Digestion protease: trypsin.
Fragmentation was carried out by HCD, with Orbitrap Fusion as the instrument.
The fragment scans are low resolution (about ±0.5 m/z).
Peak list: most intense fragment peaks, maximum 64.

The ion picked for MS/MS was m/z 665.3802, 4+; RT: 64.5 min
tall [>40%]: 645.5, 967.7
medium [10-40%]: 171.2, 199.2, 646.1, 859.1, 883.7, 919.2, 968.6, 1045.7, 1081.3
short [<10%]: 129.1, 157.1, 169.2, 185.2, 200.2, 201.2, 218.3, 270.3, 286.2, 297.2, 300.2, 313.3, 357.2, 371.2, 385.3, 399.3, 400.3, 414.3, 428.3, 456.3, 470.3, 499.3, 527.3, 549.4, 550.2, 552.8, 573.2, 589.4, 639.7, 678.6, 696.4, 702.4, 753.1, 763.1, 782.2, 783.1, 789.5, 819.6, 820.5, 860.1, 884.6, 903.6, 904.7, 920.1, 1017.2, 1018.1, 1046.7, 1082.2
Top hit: VVADIAGVPAQINIAEVRK(ac)PELDAK
Assignment confidence: 70%
Other candidates: none of these 30%
Neutral mass: 2657.492 Da
Assignments:
| m/z | ion |
|---|---|
| 129.1 | y1-H2O+ |
| 171.2 | a2+ |
| 199.2 | b2+ |
| 201.2 | y2-NH3+ |
| 218.3 | y2+ |
| 270.3 | b3+ |
| 385.3 | b4+ |
| 428.3 | y4-H2O+ |
| 645.5 | y17+++ |
| 763.1 | y13++ |
| 819.6 | y14++ |
| 883.7 | y15++ |
| 919.2 | y16++ |
| 967.7 | y17++ |
| 1017.2 | y18++ |
| 1045.7 | y19++ |
| 1081.3 | y20++ |